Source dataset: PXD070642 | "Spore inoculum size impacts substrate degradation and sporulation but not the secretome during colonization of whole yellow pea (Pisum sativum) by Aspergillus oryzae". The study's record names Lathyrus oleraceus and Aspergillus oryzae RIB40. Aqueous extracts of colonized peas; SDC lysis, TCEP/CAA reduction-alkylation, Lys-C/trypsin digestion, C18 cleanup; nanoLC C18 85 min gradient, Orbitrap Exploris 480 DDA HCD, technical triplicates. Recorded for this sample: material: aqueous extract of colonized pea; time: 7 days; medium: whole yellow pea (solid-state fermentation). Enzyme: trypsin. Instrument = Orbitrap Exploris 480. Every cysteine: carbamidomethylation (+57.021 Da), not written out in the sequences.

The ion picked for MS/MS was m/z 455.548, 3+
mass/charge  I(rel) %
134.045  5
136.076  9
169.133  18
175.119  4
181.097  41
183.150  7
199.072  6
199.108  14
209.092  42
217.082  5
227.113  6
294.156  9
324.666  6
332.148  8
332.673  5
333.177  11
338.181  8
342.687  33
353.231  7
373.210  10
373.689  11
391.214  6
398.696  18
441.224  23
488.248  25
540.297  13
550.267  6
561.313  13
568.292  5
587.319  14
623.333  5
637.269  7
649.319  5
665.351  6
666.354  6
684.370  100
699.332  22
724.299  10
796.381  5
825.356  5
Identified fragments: y(2)+ (227.11); b(3)+ (294.16); b(4)+ (441.22); b(5)+ (540.30); b(6)-H2O+ (623.33); y(6)+ (637.27); y(7)+ (724.30); y(8)+ (825.36)
Call: HGVFVTSSEGHHA
Estimated probability: 0.90
Chemical formula: C59H85N19O19
Theoretical neutral mass: 1363.6269 Da
Intensity explained: 14%
Protein match: DNA, SC003 (AO090003000346, Q2ULM8)
Residues: 113-125
Organism: Aspergillus oryzae
Observed mass: 1363.622 Da
Cleavage: one end was not made by the enzyme